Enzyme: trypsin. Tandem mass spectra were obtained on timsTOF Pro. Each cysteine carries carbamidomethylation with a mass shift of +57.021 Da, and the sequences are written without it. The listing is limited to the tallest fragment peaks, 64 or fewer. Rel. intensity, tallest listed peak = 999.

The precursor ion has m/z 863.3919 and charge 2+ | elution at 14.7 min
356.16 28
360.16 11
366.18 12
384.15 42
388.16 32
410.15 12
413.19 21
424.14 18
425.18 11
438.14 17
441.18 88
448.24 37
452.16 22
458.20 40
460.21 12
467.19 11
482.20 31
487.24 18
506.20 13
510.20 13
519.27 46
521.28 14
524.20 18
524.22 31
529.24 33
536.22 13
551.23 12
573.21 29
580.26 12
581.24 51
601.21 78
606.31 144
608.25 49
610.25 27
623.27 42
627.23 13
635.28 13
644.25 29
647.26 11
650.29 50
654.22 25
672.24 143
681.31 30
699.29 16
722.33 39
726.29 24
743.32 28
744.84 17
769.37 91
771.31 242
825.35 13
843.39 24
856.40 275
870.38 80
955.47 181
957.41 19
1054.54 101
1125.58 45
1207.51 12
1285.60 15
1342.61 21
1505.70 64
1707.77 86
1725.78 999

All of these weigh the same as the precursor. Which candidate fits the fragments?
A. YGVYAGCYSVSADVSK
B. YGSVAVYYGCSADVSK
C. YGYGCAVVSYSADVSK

C
How many b and y ions does each candidate match? 7 for A, 5 for B and 19 for C.

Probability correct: 99%
Fragment matches:
a3: 356.16
b3: 384.15
int(GCAV): 388.16
int(GYGC): 438.14
b4: 441.18
y4: 448.24
y5: 519.27
a5: 573.21
b5: 601.21
y6: 606.31
a6: 644.25
b6-18: 654.22
b6: 672.24
a7: 743.32
y14-17^2+: 744.84
y7: 769.37
b7: 771.31
y8: 856.40
b8: 870.38
y9: 955.47
b9: 957.41
y10: 1054.54
y11: 1125.58
b11: 1207.51
y12: 1285.60
y13: 1342.61
y14: 1505.70
p: 1725.78